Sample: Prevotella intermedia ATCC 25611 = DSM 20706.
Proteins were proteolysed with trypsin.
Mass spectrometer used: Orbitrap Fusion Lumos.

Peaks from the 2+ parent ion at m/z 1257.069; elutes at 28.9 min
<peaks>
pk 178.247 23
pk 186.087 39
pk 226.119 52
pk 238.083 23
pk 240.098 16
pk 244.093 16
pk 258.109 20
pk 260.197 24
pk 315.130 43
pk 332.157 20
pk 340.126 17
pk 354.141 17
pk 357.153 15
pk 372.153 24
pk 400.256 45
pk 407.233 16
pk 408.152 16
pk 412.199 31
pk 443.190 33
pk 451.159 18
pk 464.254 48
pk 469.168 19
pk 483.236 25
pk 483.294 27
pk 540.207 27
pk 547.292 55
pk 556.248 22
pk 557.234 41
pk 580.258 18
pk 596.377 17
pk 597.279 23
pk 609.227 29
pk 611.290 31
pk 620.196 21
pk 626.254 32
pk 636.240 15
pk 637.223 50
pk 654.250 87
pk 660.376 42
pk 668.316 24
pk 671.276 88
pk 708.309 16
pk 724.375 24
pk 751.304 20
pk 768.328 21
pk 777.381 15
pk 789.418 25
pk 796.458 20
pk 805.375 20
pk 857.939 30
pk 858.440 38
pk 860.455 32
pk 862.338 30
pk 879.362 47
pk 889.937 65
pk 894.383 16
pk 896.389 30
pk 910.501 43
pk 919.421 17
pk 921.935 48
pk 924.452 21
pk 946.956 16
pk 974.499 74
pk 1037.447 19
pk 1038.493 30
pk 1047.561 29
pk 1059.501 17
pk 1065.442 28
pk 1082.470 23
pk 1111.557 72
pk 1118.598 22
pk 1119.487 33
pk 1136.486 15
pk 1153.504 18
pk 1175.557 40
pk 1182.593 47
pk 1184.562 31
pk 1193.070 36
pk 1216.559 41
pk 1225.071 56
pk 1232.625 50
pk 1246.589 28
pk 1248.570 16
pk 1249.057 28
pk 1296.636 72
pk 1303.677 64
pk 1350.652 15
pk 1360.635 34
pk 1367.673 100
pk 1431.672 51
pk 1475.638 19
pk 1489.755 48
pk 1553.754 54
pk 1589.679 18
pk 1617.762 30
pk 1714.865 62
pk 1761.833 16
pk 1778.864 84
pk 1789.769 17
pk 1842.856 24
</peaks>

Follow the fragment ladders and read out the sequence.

Precursor m/z = 1257.069, charge = 2+, neutral mass = 2512.123 Da.

Reading the y ions from the C-terminus, with water plus a proton (19.018) as the start:
y2 260.197: +241.179 = possibly K + L/I
y3 407.233: +147.036 = M(+15.99)
y4 464.254: +57.021 = G
y5 611.290: +147.036 = M(+15.99)
y6 724.375: +113.085 = L/I
y8 924.452: +200.077 = possibly A + E
y9 1038.493: +114.041 = N
y10 1175.557: +137.064 = H
y11 1246.589: +71.032 = A
y12 1360.635: +114.046 = N
y13 1431.672: +71.037 = A
y14 1617.762: +186.090 = W
y16 1842.856: +225.094 = possibly P + Q
Taking the last y ion from MH+ leaves 670.27 = an unassigned stretch

Series: b; read from: N-terminus; start: a proton (1.007):
b2 186.087: +185.080 = possibly A + N, or G + Q
b3 315.130: +129.043 = E
b4 443.190: +128.060 = Q
b5 557.234: +114.044 = N
b6 671.276: +114.042 = N
b7 768.328: +97.052 = P
b8 896.389: +128.061 = Q
b9 1082.470: +186.081 = W
b10 1153.504: +71.034 = A
b 1475.638: +322.134 = an unassigned stretch
b 1589.679: +114.041 = N
b 1789.769: +200.090 = possibly A + E

What the steps support is [185.080]EQNNPQWANAHN[200.090]LM(ox)GM(ox)[241.179]; they leave the rest open. Read L as L or I.

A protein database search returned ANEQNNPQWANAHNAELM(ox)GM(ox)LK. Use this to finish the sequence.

AN weighs 185.080, for the gap of 185.080.
AE weighs 200.080, for the gap of 200.090.
LK weighs 241.179, for the gap of 241.179.
Its calculated mass is 2512.122 Da, and the precursor gives 2512.123.

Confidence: secure
Peaks accounted for: 260.197 y2 +LK; 407.233 y3 +M(ox); 464.254 y4 +G; 611.290 y5 +M(ox); 724.375 y6 +L; 924.452 y8 +AE; 1038.493 y9 +N; 1175.557 y10 +H; 1246.589 y11 +A; 1360.635 y12 +N; 1431.672 y13 +A; 1617.762 y14 +W; 1842.856 y16 +PQ; 921.935 y16++; 186.087 b2 +AN; 315.130 b3 +E; 443.190 b4 +Q; 557.234 b5 +N; 671.276 b6 +N; 768.328 b7 +P; 896.389 b8 +Q; 1082.470 b9 +W; 1153.504 b10 +A; 1475.638 b13 +NAH; 1589.679 b14 +N; 1789.769 b16 +AE; 400.256 y4-CH4SO; 547.292 y5-CH4SO; 660.376 y6-CH4SO; 789.418 y7-CH4SO; 860.455 y8-CH4SO; 974.499 y9-CH4SO; 1111.557 y10-CH4SO; 1182.593 y11-CH4SO; 1296.636 y12-CH4SO; 1367.673 y13-CH4SO; 1553.754 y14-CH4SO; 1778.864 y16-CH4SO; 889.937 y16-CH4SO++; 540.207 b5-NH3; 654.250 b6-NH3; 751.304 b7-NH3; 879.362 b8-NH3; 1065.442 b9-NH3; 1136.486 b10-NH3; 1225.071 precursor-CH4SO++; 354.141 NEQ-H2O internal; 357.153 QNN internal; 372.153 NEQ internal; 412.199 PQW internal; 483.236 PQWA internal; 597.279 PQWAN internal; 668.316 PQWANA internal